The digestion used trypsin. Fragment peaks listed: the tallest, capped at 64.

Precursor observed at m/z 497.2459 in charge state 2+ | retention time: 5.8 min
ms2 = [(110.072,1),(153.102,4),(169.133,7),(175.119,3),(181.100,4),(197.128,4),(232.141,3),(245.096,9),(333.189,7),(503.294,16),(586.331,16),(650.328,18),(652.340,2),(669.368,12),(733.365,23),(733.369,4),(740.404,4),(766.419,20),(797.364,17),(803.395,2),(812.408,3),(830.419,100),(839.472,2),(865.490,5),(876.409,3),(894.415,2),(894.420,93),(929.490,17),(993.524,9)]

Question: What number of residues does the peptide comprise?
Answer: Length: 9 residues.

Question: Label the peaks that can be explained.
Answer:
  169.133 a2
  175.119 y1
  197.128 b2
  232.141 y2
  333.189 y3
  503.294 y5
  586.331 y6-CH4SO
  650.328 y6
  733.365 y7-CH4SO
  797.364 y7
  830.419 y8-CH4SO
  876.409 y8-H2O
  894.415 y8

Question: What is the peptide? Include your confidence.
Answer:
1. VPM(+15.99)M(+15.99)GITGR [99%]

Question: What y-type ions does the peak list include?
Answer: y1, y2, y3, y5, y6, y7 and y8.

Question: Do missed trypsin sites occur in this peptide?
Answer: No.